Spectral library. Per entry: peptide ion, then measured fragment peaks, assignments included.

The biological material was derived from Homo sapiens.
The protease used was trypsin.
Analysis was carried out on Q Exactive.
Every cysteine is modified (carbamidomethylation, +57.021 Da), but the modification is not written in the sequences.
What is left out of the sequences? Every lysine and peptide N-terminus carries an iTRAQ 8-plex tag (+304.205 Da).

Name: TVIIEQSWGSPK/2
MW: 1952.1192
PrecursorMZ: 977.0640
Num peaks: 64
136.076 6
139.087 17
141.093 28
141.102 13
143.100 29
145.100 26
145.110 16
147.109 30
149.117 15
159.091 9 imm(W)
159.104 12
160.088 10
161.111 12
162.095 13
163.098 18
163.111 12
175.119 6
201.183 85
203.184 41
205.190 31
215.121 6
219.194 45
221.194 19
223.201 14
244.166 14
255.086 7
305.209 27 cleaved tag
344.183 8
346.189 8
348.194 24
362.230 31
388.246 54
404.279 10
406.257 49 b1
418.294 9
433.262 11
451.315 37 y1
459.319 10
461.301 12
477.330 17 a2
487.316 38 b2-H2O
504.335 7
505.326 85 b2
547.365 9
548.368 100 y2
590.415 19 a3
600.402 8 b3-H2O
617.404 8
618.410 82 b3
635.396 8 y3
692.421 21 y4
731.492 32 b4
860.536 23 b5
878.501 9 y5
965.536 9 y6
988.602 17 b6
1057.616 8 b7-H2O
1075.626 10 b7
1091.589 7
1222.620 6 y8
1335.712 6 y9
1405.750 6 b10
1648.940 8
1649.891 7
Match confidence: 99%

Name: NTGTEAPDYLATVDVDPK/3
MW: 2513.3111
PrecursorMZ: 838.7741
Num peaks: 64
110.072 18
136.076 52 imm(Y)
139.087 5
141.093 8
143.100 10
145.100 10
145.110 6
147.076 6
147.109 9
156.077 4
159.104 4
160.088 6
162.095 8
163.098 12
163.111 6
173.092 5 int. AT
173.128 6 int. TV-CO
175.119 8
183.149 6
185.092 4 int. PD-CO
201.124 4 int. TV
201.183 24
203.184 13
205.190 7
213.087 29 int. PD
219.193 18
221.194 10
223.201 4
232.140 5
242.113 4
255.086 11
268.165 4
284.124 4 int. APD
305.209 11 cleaved tag
348.156 13
357.212 6
376.150 14 int. PDY
376.246 4
395.204 6
404.277 6
418.295 6
419.252 12 b1
434.248 4
439.728 4
451.315 19 y1
483.226 5
547.367 5
548.368 100 y2
577.324 5 b3
583.295 4
598.319 5
605.386 4
627.296 4
663.395 5 y3
678.367 4 b4
718.440 10
792.439 4
807.411 21 b5
828.382 5
877.486 7 y5
878.449 43 b6
965.439 8
1090.529 26 b8
1253.595 11 b9
Match confidence: 99%

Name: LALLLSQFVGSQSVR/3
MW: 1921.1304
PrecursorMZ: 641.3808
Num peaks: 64
101.072 8 imm(Q)
102.055 4
102.068 15
104.053 6
110.072 6
124.081 9
133.086 68
136.076 44
137.357 4
139.087 5
141.093 7
141.103 5
143.101 16
145.100 7
145.111 4
147.108 9
147.752 4
149.117 5
153.108 4
159.092 6
159.113 5
163.098 4
163.111 5
174.148 35
175.119 16 y1
177.113 26
199.125 6
201.182 24
203.184 17
215.140 4
216.098 8
219.192 20
221.139 6
223.201 5
230.248 75
255.139 5
274.274 100
274.299 5
304.224 4
305.208 20
318.299 39
358.253 7
404.277 6
407.180 4
418.293 51 b1
451.315 44
489.331 37 b2
490.342 5
505.326 8
564.398 17
574.421 5 a3
602.414 81 b3
633.333 63 y6
635.331 5
715.493 53 b4
732.398 29 y7
798.499 5
828.586 8 b5
879.469 25 y8
923.481 20
1044.667 5
1094.548 9 y10
1492.677 4
1963.210 6
Match confidence: 99%

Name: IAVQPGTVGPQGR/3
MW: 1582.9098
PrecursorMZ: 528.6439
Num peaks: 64
101.071 26 imm(Q)
104.053 8
110.072 7
127.087 8 int. PG-CO
136.076 5
139.087 5
141.093 13
143.100 16
143.118 5
145.100 18
145.110 9
147.108 10
153.109 6
155.081 15 int. PG
158.081 6
158.093 5 y1-NH3
159.104 8
160.088 31
161.111 7
162.095 31
163.098 33
163.111 7
175.119 15 y1
179.082 5
197.092 6
201.183 24
203.184 11
219.193 15
221.194 8
226.119 10 int. QP
228.134 6 int. VQ
232.140 6 y2
238.119 12 int. PGT-H2O
255.086 6
256.129 11 int. PGT
259.093 5
283.140 5 int. QPG
304.229 5
305.210 23 cleaved tag
309.193 5
390.299 11 a1
417.294 5
418.294 72 b1
427.176 6
440.226 5 y4-NH3
451.315 19
457.251 15 y4
488.332 6
489.332 100 b2
497.248 9 y5-NH3
509.296 6
514.274 46 y5
526.244 8
560.405 8 a3
586.295 8
588.400 30 b3
613.341 15 y6
635.401 7
714.389 10 y7
716.460 15 b4
753.399 5 y8-H2O
771.412 16 y8
850.453 13 y9-H2O
868.464 47 y9
Match confidence: 99%